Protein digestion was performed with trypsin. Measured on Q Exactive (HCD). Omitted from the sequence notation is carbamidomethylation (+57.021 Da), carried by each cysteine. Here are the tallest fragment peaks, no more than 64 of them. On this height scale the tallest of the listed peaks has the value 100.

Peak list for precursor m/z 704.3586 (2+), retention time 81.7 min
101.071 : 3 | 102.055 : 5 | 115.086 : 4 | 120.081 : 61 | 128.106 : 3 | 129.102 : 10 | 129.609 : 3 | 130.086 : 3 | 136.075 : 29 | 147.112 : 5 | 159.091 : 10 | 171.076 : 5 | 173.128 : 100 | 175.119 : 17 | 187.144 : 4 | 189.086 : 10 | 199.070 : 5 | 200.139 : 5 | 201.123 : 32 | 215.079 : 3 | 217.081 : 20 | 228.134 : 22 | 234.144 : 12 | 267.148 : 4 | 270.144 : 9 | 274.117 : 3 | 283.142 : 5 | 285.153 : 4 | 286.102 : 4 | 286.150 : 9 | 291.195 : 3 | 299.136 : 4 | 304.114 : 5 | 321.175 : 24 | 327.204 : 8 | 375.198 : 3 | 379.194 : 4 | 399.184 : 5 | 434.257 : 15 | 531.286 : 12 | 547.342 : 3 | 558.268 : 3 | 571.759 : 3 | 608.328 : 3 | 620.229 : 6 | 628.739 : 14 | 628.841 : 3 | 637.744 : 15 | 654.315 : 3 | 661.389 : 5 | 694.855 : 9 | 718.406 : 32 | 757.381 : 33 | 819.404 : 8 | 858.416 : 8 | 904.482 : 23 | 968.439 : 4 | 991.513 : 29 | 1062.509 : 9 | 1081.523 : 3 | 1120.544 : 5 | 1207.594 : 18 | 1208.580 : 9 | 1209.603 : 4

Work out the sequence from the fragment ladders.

The precursor sits at m/z 704.3586 with charge 2+, so the neutral mass is 1406.703 Da.

From the C-terminus, the y series, with water plus one proton (19.018) as its origin:
y1 147.112: +128.094 = K
y2 234.144: +87.032 = S
y3 321.175: +87.031 = S
y4 434.257: +113.082 = L/I
y5 547.342: +113.085 = L/I
y6 661.389: +114.047 = N
y7 718.406: +57.017 = G
y8 904.482: +186.076 = W
y9 991.513: +87.031 = S
y10 1120.544: +129.031 = E
y11 1207.594: +87.050 = S
Whole peptide (MH+) minus the last y ion: 200.12 = a gap, perhaps L/I + S, or T + V

Sequence with mass gaps: (200.12 Da)SESWGNLLSSK. Any L could be I.

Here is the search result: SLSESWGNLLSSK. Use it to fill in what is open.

- SL: calculated 200.116, observed 200.12
Whole peptide: calculated 1406.704 Da, measured 1406.703.

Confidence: near certain, 99%
Assigned peaks: Imm-E (102.055); y1-18 (129.102); y1-17 (130.086); y1 (147.112); Imm-W (159.091); a2 (173.128); internal SE-28 (189.086); internal SE-18 (199.070); internal NL-28 (200.139); b2 (201.123); internal SE (217.081); internal NL (228.134); y2 (234.144); b3-18 (270.144); internal SW (274.117); internal GNL (285.153); internal SES-18 (286.102); internal SES (304.114); y3 (321.175); b4-18 (399.184); y4 (434.257); y5 (547.342); y6 (661.389); y7 (718.406); y8 (904.482); y9 (991.513); y10 (1120.544); y11 (1207.594)